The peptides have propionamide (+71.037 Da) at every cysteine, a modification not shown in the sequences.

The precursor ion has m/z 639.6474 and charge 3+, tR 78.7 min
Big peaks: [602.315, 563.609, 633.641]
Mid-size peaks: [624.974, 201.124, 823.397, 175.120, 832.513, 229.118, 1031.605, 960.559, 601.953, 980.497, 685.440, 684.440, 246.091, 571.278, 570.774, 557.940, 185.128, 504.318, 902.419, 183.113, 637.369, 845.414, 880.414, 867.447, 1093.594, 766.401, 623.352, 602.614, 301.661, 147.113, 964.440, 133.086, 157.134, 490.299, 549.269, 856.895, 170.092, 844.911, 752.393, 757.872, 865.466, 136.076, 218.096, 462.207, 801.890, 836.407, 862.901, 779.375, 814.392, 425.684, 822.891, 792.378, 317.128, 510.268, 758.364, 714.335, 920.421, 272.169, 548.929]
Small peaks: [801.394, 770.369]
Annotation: nothing assigned
Likeliest peptide: unassigned

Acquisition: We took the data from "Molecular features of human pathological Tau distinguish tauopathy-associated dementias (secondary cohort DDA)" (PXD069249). The sample was taken from Homo sapiens. Pathological Tau was isolated from post-mortem brain tissue of people with different tauopathies to find disease-specific molecular features. This subset compares progressive supranuclear palsy, corticobasal degeneration and Pick's disease in one brain region (Brodmann area 39). The enzyme used for digestion was trypsin. Mass spectrometer: Q Exactive HF. Fragmentation method: HCD.